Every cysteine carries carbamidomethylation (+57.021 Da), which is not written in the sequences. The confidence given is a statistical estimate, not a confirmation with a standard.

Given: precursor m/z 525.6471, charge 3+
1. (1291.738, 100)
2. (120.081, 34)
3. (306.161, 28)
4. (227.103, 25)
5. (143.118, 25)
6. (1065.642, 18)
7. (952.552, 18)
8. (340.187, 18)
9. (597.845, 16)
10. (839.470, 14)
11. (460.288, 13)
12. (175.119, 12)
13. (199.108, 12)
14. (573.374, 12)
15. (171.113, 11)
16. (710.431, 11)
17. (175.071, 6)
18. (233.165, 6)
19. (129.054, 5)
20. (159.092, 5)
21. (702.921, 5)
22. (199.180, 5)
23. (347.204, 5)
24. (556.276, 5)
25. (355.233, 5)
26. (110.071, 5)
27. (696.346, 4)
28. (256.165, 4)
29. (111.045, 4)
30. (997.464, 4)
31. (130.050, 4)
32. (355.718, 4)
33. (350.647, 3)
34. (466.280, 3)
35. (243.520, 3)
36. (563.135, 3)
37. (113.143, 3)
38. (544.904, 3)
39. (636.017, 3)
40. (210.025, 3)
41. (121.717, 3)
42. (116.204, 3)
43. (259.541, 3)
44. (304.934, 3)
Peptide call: GLLPEILEHLLTAR (prob. 0.99)
Molecular formula: C72H123N19O20
Error: +0.2 ppm
Explained intensity: 67%
Bond coverage: 11 of 13
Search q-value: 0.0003
Protein match: DNA polymerase (NEMVEDRAFT_v1g233970, A7RH52)
Organism: Nematostella vectensis
Fragment annotation: 110.07 (immonium H), 143.12 (a2), 171.11 (b2), 175.12 (y1), 199.11 (internal PE-28), 227.10 (internal PE), 340.19 (internal LPE), 347.20 (y3), 355.72 (y6^2), 460.29 (y4), 573.37 (y5), 597.85 (y10^2), 710.43 (y6), 839.47 (y7), 952.55 (y8), 1065.64 (y9), 1291.74 (y11)

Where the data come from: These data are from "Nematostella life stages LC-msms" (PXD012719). Source species: Nematostella vectensis. For digestion, trypsin was used. Instrument used: Q Exactive. The software merged each recognised isotope cluster into one peak at charge 1.